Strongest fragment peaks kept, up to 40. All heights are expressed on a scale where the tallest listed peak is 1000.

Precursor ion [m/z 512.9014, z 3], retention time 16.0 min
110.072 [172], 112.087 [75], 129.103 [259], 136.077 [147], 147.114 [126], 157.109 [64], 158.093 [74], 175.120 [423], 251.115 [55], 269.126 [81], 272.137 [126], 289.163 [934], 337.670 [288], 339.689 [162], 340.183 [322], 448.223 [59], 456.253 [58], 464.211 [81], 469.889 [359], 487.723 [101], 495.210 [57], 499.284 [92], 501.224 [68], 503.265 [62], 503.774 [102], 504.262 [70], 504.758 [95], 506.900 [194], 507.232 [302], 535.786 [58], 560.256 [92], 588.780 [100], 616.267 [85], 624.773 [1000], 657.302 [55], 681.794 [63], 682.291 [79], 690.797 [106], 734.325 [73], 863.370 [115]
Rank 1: ERGGYGGGENRDNR (probable, 90%)
Modified residues: none; Monoisotopic mass: 1535.6825 Da; Precursor error: -0.1 ppm; Cleavages seen: 6 of 13; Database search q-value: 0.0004; Protein match: Hyaluronan/mRNA-binding protein domain-containing protein (Esi_0378_0023, D7FZM3); Position in protein: 106-119; Species: Ectocarpus siliculosus; Observed mass: 1535.682 Da
Annotated peaks:
ion	m/z
R-NH3 immonium	112.087
Y immonium	136.077
y1-H2O	157.109
y1-NH3	158.093
y1	175.120
b2-NH3	269.126
y2-NH3	272.137
y2	289.163
y5²⁺	337.670
y13³⁺	469.889
y9²⁺	487.723
p-H2O³⁺	506.900
p-NH3³⁺	507.232
y10-H2O²⁺	560.256
b12-NH3²⁺	616.267
b12²⁺	624.773
y5-NH3	657.302
b13²⁺	681.794
b13²⁺+i	682.291
b8	734.325
b9	863.370

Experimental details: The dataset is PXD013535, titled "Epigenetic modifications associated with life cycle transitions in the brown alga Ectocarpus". In terms of species, the sample is from Ectocarpus siliculosus. Recorded for this sample: strain: Ec32; material: histones from isolated nuclei; extract: acid-extracted histones, SDS-PAGE gel band, protease digest. Digestion of the proteins employed trypsin. Tandem mass spectra were obtained on Q Exactive HF-X by means of HCD fragmentation.